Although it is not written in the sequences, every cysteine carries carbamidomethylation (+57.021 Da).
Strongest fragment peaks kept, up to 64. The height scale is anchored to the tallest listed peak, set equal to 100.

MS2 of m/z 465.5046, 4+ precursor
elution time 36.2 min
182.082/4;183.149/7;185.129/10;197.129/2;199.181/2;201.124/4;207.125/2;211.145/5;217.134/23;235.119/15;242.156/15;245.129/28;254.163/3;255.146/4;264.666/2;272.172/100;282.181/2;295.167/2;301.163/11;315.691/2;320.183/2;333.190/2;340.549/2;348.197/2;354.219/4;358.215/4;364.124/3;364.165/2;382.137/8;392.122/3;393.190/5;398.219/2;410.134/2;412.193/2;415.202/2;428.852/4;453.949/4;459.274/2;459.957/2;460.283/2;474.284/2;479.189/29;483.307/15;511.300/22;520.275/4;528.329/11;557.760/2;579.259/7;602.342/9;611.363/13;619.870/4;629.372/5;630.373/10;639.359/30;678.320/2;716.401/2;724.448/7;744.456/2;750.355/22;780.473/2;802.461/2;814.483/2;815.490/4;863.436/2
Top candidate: GSRPIQLPFIPHEDPR
Conf.: very likely, 90%
Modified residues: none | Monoisotopic mass: 1857.9850 Da | Precursor mass error: +2.3 ppm | Bond coverage: 7 of 15 | Measured neutral mass: 1857.989 Da | Peptide ends: one end was not made by the enzyme | Order not shown by the fragments: G1-R3, L7-F9, P11-D14, P15-R16
Assignments: 254.163 y2-H2O | 255.146 y2-NH3 | 272.172 y2 | 301.163 b3 | 320.183 b6 2+ | 358.215 internal-LPF | 364.124 internal-HED-H2O | 364.165 internal-PHE | 382.137 internal-HED | 398.219 b4 | 479.189 internal-PHED | 483.307 a5 | 511.300 b5 | 611.363 a6 | 639.359 b6 | 750.355 y6 | 863.436 y7

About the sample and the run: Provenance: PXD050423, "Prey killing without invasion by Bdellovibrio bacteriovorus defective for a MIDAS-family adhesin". Sample details: organism: Escherichia coli prey with Bdellovibrio bacteriovorus predator; strain: B. bacteriovorus HD100 Δbd0875 on E. coli S17-1; material: empty bdelloplasts enriched by Percoll gradient; genotype: predator deletion of bd0875 (MIDAS adhesin). Peptides were generated by digestion with trypsin. Recorded with HCD fragmentation (instrument: Q Exactive).